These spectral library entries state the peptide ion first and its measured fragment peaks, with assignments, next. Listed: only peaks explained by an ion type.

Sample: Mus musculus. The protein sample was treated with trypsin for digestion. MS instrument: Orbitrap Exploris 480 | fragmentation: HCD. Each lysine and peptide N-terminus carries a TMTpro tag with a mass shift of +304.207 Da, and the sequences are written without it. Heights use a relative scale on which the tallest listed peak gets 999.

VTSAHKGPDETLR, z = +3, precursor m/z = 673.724
110.072  297 = imm H
175.120  664 = y1
288.204  91 = y2
305.215  266 = intact tag
376.289  192 = a1
389.252  282 = y3
404.284  405 = b1
500.284  96 = y4-H2O
505.333  120 = b2
518.295  999 = y4
574.355  59 = b3-H2O
592.366  182 = b3
610.355  87 = y8^2
616.296  73 = y5-NH3
633.323  66 = y5
635.408  59 = a4
663.403  240 = b4
678.884  144 = y9^2
730.375  171 = y6
751.439  112 = b9^2
757.918  89 = y11^2
770.372  85 = y7-NH3
772.467  93 = a5
787.398  678 = y7
800.464  134 = b5
808.444  167 = y12^2
857.978  81 = b11-NH3^2
1219.701  115 = y8
1356.765  93 = y9
1514.827  81 = y11
1615.879  76 = y12
Estimated probability: 99%

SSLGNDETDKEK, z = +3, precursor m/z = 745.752
305.215  999 = intact tag
392.247  302 = b1
451.321  696 = y1
479.280  550 = b2
506.837  383 = y3^2
562.356  159 = y2-H2O
564.370  201 = a3
580.365  288 = y2
592.364  385 = b3
614.875  158 = y5^2
649.389  226 = b4
679.397  157 = y6^2
739.747  178 = precursor-H2O^3
822.444  151 = y9^2
878.458  490 = b6
1007.500  149 = b7
1012.667  188 = y3
1223.576  352 = b9
Estimated probability: 99%

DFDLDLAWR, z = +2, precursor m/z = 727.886
112.088  64 = imm R-NH3
120.081  165 = imm F
158.093  108 = y1-NH3
159.092  220 = imm W
175.120  467 = y1
201.124  39 = internal-DL-CO
229.119  19 = internal-DL
258.125  34 = internal-AW
305.215  132 = intact tag
344.147  37 = internal-DLD
344.173  213 = y2-NH3
361.200  75 = y2
415.211  58 = y3-NH3
420.242  131 = b1
432.237  92 = y3
491.215  62 = internal-FDLD
528.295  33 = y4-NH3
545.321  999 = y4
567.313  32 = b2
660.349  67 = y5
682.340  217 = b3
773.433  485 = y6
795.424  41 = b4
910.451  394 = b5
995.539  18 = a6
1023.535  93 = b6
1035.530  338 = y8
1094.573  77 = b7
Estimated probability: 99%

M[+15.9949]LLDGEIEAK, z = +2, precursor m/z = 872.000
305.215  294 = intact tag
451.321  512 = y1
452.251  273 = b1
501.337  308 = b2-CH4SO
522.359  522 = y2
565.336  145 = b2
614.422  220 = b3-CH4SO
633.391  68 = y3-H2O
651.402  372 = y3
678.421  91 = b3
729.450  668 = b4-CH4SO
764.487  244 = y4
786.472  93 = b5-CH4SO
793.451  139 = b4
840.001  999 = precursor-CH4SO^2
893.530  69 = y5
915.514  436 = b6-CH4SO
950.552  517 = y6
979.513  149 = b6
1028.599  212 = b7-CH4SO
1065.579  203 = y7
1157.641  275 = b8-CH4SO
1178.663  119 = y8
1221.638  62 = b8
1228.679  133 = b9-CH4SO
1291.747  96 = y9
Estimated probability: 99%